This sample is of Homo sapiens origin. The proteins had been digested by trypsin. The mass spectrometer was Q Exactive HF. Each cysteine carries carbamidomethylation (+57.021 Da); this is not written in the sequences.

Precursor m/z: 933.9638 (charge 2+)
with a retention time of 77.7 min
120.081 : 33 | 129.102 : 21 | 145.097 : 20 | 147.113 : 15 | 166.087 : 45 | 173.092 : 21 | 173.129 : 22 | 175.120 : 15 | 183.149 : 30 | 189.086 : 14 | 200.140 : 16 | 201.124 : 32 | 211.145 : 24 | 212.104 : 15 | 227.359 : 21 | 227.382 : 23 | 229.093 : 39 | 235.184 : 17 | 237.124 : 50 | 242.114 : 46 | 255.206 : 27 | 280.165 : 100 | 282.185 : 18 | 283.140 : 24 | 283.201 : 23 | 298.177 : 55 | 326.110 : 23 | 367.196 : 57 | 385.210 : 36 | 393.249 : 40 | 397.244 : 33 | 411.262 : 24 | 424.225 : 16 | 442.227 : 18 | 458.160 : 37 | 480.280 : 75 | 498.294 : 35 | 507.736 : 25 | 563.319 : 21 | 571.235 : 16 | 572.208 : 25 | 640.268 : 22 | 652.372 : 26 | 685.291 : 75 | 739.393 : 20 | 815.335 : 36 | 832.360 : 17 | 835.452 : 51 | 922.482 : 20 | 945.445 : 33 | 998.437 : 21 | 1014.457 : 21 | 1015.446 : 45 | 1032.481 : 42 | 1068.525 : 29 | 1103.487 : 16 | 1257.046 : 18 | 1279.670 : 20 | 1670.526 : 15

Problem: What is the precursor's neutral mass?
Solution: Applying (m/z − 1.00728) × 2 yields 1865.913 Da.

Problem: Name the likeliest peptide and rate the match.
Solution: NNNDNIFLSPLSISTAF
Estimated confidence: 99%
Other candidates: none found

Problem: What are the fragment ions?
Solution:
| m/z | ion |
|---|---|
| 120.081 | F immonium |
| 166.087 | y1 |
| 229.093 | b2 |
| 237.124 | y2 |
| 280.165 | LSP-18 internal |
| 298.177 | LSP internal |
| 326.110 | b3-17 |
| 385.210 | SPLS internal |
| 411.262 | LSPL internal |
| 458.160 | b4 |
| 498.294 | PLSIS internal |
| 572.208 | b5 |
| 685.291 | b6 |
| 815.335 | b7-17 |
| 832.360 | b7 |
| 835.452 | y8 |
| 922.482 | y9 |
| 945.445 | b8 |
| 1014.457 | b9-18 |
| 1015.446 | b9-17 |
| 1032.481 | b9 |

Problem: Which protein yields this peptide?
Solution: Antithrombin-III (SERPINC1, P41361, Bos taurus), residues 104 to 120.

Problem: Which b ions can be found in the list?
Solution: b2, b4, b5, b6, b7, b8 and b9.